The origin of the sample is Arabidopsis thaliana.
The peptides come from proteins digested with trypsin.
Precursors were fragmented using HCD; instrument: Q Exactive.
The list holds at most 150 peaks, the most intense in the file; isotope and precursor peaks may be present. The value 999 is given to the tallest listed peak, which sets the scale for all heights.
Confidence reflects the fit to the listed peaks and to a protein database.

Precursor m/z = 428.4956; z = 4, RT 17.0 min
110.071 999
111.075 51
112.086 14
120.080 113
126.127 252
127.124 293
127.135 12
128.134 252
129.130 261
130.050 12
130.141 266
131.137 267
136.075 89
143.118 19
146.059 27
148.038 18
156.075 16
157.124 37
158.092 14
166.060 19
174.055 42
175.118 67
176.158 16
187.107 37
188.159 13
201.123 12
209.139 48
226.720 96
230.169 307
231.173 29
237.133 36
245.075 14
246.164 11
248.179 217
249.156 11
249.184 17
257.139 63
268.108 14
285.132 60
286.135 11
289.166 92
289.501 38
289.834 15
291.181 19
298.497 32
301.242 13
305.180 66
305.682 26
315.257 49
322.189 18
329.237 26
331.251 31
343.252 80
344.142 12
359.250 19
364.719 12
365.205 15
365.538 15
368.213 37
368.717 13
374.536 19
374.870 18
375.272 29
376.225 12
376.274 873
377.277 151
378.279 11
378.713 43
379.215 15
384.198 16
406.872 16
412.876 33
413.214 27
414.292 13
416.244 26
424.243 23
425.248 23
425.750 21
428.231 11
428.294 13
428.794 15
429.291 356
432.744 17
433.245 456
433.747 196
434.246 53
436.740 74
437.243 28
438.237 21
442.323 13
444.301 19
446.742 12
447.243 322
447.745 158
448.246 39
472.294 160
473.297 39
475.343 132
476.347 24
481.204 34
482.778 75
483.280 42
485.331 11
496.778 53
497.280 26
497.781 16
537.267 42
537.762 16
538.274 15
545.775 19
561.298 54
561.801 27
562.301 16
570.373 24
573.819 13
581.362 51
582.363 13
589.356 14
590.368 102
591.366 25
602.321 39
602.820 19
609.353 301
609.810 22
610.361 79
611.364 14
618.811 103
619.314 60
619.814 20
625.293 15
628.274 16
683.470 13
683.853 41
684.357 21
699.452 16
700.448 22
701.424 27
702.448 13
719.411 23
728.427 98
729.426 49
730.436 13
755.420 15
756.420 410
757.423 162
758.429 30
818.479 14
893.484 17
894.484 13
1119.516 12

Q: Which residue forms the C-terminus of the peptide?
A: K (lysine).

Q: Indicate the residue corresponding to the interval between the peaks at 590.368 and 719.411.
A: A residue mass of 129.043, that of glutamate (E), matches the observed gap of 129.043.

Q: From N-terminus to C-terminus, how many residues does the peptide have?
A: The peptide has 10 residues.

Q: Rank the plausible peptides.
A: {"(tmt)-IEHFHVEDVK(tmt)": 0.90}

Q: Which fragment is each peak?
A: 110.071 (imm H), 111.075 (imm H M+1), 120.080 (imm F), 126.127 (reporter), 127.124 (reporter), 127.135 (reporter), 128.134 (reporter), 129.130 (reporter), 130.141 (reporter), 131.137 (reporter), 209.139 (int(HV-CO)), 230.169 (tag ion), 231.173 (tag ion M+1), 237.133 (int(HV)), 245.075 (int(ED)), 257.139 (int(HF-CO)), 285.132 (int(HF)), 286.135 (int(HF) M+1), 298.497 (b5+++), 305.180 (b3++), 305.682 (b3++ M+1), 315.257 (a1), 343.252 (b1), 344.142 (int(VED)), 359.250 (y1-NH3), 374.536 (b7+++), 374.870 (b7+++ M+1), 376.274 (y1), 377.277 (y1 M+1), 378.279 (y1 M+2), 378.713 (b4++), 379.215 (b4++ M+1), 384.198 (int(FHV)), 412.876 (b8+++), 413.214 (b8+++ M+1), 438.237 (b5-H2O++), 444.301 (a2), 447.243 (b5++), 447.745 (b5++ M+1), 448.246 (b5++ M+2), 472.294 (b2), 473.297 (b2 M+1), 475.343 (y2), 476.347 (y2 M+1), 481.204 (int(HVED)), 496.778 (b6++), 497.280 (b6++ M+1), 497.781 (b6++ M+2), 561.298 (b7++), 561.801 (b7++ M+1), 562.301 (b7++ M+2), 581.362 (a3), 582.363 (a3 M+1), 590.368 (y3), 591.366 (y3 M+1), 609.353 (b3), 609.810 (b8-H2O++), 610.361 (b3 M+1), 611.364 (b3 M+2), 618.811 (b8++), 619.314 (b8++ M+1), 619.814 (b8++ M+2), 719.411 (y4), 728.427 (a4), 729.426 (a4 M+1), 730.436 (a4 M+2), 756.420 (b4), 757.423 (b4 M+1), 758.429 (b4 M+2), 818.479 (y5), 893.484 (b5), 894.484 (b5 M+1)

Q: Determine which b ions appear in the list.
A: b1, b2, b3, b4, b5, b6, b7 and b8.